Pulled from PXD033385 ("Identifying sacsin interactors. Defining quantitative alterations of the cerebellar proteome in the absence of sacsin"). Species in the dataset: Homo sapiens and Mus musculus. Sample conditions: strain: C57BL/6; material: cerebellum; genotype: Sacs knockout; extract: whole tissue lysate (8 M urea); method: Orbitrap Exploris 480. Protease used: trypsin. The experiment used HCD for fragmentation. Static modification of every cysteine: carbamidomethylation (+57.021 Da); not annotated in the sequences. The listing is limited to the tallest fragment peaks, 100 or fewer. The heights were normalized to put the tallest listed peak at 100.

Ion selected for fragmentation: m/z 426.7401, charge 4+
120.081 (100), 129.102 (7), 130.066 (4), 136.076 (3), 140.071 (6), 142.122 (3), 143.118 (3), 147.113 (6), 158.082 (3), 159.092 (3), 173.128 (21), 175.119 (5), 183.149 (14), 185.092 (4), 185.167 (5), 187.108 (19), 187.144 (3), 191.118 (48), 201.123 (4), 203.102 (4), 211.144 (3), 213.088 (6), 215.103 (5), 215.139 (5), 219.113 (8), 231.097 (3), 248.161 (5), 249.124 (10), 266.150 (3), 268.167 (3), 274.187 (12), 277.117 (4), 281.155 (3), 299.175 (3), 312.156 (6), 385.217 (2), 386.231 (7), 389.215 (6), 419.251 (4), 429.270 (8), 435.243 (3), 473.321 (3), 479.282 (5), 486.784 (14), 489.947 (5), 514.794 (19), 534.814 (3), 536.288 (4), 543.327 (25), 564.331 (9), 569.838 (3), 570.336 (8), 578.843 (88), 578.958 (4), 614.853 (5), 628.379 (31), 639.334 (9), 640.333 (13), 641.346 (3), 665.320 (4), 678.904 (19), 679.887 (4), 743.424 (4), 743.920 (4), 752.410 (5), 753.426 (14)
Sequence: AFETVAIDRLDRIGK
Posterior probability: 65%
Close rivals: AFETVALDRLDRIGK [30%]
The I/L forms fit the peaks equally well.
Fragment matches, taking the likeliest candidate: imm F (120.081) | y(1)-H2O (129.102) | y(1) (147.113) | TV-CO internal (173.128) | y(2)-NH3 (187.108) | a(2) (191.118) | TV internal (201.123) | ET-CO internal (203.102) | ET-H2O internal (213.088) | b(2) (219.113) | ET internal (231.097) | FE-CO internal (249.124) | FE internal (277.117) | IDR internal (385.217) | y(10)+++ (386.231) | y(11)+++ (419.251) | y(7)++ (429.270) | y(4) (473.321) | y(8)++ (486.784) | y(9)-NH3++ (534.814) | y(9)++ (543.327) | y(10)-H2O++ (569.838) | y(5)-H2O (570.336) | y(10)++ (578.843) | y(11)++ (628.379) | y(12)++ (678.904) | y(13)++ (743.424) | y(13)++ isotope (743.920)